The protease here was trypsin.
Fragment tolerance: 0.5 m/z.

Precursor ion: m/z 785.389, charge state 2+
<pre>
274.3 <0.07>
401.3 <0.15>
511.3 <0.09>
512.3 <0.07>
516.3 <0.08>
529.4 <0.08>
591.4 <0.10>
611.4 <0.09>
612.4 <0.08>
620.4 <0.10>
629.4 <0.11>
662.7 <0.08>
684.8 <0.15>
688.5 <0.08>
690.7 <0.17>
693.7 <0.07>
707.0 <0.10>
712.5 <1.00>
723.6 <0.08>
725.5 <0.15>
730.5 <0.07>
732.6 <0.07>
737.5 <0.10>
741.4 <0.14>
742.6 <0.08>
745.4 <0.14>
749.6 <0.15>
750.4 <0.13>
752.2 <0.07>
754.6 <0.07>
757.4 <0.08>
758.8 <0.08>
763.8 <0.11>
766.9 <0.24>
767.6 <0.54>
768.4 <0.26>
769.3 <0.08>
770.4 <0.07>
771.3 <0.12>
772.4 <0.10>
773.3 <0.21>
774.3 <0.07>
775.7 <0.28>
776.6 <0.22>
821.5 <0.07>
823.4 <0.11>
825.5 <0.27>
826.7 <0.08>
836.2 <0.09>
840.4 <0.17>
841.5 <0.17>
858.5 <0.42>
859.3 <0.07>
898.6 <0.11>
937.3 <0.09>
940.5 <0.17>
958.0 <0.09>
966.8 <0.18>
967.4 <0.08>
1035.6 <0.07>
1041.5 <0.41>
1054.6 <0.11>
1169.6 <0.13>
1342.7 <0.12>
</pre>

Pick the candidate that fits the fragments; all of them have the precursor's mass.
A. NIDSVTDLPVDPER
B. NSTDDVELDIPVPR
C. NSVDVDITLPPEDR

A, peptide NIDSVTDLPVDPER. Count of matched b and y ions: 12 for A, 1 for B and 5 for C.

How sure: 99%
Identified fragments: 401.3 [y3], 516.3 [y4], 712.5 [y6], 825.5 [y7], 940.5 [y8], 1041.5 [y9], 1342.7 [y12], 529.4 [b5], 745.4 [b7], 858.5 [b8], 1054.6 [b10], 1169.6 [b11], 511.3 [b5-18], 840.4 [b8-18]